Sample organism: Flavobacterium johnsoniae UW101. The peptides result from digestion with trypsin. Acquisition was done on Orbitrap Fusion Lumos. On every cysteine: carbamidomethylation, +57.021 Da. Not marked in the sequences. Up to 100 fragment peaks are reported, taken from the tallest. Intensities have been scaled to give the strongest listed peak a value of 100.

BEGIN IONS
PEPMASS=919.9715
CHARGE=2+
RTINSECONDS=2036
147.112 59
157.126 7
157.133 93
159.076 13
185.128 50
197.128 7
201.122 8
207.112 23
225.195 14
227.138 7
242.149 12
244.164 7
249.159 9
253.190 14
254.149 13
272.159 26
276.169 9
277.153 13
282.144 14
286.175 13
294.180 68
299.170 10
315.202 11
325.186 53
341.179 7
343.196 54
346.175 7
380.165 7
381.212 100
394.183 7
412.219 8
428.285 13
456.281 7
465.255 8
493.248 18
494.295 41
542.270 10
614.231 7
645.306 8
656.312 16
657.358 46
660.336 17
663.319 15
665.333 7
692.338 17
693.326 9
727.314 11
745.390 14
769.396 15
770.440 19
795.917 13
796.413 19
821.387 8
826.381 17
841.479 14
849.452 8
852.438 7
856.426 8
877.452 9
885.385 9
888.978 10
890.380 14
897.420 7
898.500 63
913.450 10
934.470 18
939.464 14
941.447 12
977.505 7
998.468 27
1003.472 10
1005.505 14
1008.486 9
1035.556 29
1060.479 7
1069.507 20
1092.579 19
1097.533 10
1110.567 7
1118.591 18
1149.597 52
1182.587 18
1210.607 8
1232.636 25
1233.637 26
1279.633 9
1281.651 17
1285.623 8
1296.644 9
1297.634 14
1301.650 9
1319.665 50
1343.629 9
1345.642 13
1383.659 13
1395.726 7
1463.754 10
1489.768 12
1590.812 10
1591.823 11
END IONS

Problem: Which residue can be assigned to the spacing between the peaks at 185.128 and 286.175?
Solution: Spacing 101.047 -> threonine (T), residue mass 101.048.

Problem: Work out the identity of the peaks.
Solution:
147.112,y1
294.180,y2
381.212,y3
494.295,y4
657.358,y5
770.440,y6
841.479,y7
898.500,y8
1035.556,y9
1092.579,y10
1149.597,y11
1296.644,y12
1383.659,y13
692.338,y13^2+
185.128,b2
286.175,b3
343.196,b4
456.281,b5
941.447,b10
998.468,b11
1069.507,b12
1182.587,b13
1345.642,b14
276.169,y2-H2O
277.153,y2-NH3
1232.636,y12-CH4SO
1319.665,y13-CH4SO
660.336,y13-CH4SO^2+
1489.768,y15-CH4SO
1590.812,y16-CH4SO
325.186,b4-H2O
877.452,b10-CH4SO
934.470,b11-CH4SO
1005.505,b12-CH4SO
1118.591,b13-CH4SO
1281.651,b14-CH4SO
157.133,a2
315.202,a4
428.285,a5
913.450,a10
159.076,int TG
201.122,int LS
242.149,int GAL
254.149,int ITG-H2O
272.159,int ITG
1233.637,y12-CH4SO 13C
1591.823,y16-CH4SO 13C

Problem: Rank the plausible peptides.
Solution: AITGLSM(+15.99)GGHGALYLSFK (confidence 0.99)

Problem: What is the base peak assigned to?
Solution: The peak at m/z 381.212 belongs to y3, i.e. the last 3 residues (SFK), charge 1+.

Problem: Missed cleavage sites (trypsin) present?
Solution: No.

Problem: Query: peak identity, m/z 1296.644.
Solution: What appears at m/z 1296.644 is y12, namely the last 12 residues (MGGHGALYLSFK), charge 1+.

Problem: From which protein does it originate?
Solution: Candidate esterase Carbohydrate esterase family 1 (Fjoh_4810, A5FAG7), residues 135 to 152.